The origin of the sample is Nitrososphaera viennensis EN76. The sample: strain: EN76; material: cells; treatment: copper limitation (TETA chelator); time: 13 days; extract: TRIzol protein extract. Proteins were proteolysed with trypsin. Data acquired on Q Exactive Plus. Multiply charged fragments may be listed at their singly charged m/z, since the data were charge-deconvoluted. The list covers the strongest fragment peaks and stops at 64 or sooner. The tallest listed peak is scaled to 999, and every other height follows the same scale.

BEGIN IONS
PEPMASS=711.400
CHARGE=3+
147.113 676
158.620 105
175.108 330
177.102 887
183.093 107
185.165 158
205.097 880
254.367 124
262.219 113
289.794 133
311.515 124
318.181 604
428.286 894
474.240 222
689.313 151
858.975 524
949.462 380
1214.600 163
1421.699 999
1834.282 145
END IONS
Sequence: GFLVNKFRGDQSLLEPAIK
Certainty: 0.60
Competing matches: none found
Precursor neutral mass: 2131.178 Da
Annotation: 147.113 -> y1, 177.102 -> a2, 205.097 -> b2, 318.181 -> b3, 428.286 -> y4